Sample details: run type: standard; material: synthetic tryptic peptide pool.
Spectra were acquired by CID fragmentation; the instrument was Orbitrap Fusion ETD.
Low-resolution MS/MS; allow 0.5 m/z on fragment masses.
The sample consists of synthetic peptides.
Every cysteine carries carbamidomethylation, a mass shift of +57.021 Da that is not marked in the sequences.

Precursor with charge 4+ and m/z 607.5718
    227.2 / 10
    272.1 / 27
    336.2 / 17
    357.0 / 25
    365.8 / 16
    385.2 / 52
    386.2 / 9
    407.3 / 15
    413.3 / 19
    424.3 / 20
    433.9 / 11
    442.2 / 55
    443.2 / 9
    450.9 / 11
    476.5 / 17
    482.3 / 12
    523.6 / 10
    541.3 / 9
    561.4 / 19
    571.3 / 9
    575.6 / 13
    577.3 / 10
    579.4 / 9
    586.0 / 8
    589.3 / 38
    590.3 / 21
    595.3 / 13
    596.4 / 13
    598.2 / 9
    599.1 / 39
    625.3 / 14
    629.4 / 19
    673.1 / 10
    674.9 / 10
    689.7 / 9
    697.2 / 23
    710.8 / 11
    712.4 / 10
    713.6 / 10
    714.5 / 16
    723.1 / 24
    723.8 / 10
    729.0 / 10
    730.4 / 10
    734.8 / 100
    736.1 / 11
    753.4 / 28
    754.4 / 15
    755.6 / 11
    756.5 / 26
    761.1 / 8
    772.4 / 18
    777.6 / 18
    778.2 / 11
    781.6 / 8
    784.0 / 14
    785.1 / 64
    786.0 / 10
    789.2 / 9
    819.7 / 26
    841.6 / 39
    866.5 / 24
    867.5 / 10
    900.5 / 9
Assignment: PEAIAFCKDEITSVLQDHLIK
Estimated confidence: confident
Elemental formula: C108H175N27O34S | Mass error: +2.7 ppm | Matched intensity: 25% | Bond coverage: 7 of 20 | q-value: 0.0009 | Neutral mass: 2426.258 Da | Peptide ends: one end was not made by the enzyme | Order not fixed by the main ion series: P1-E2, A3-A5, C7-I11, T12-V14, D17-K21
Annotation:
  227.2 b2+
  385.2 y10+++
  482.3 b5+
  577.3 y10++
  625.3 y5+
  629.4 b6+
  734.8 y19+++
  753.4 y6+
  754.4 y6+ isotope
  781.6 b14++
  866.5 y7+
  867.5 y7+ isotope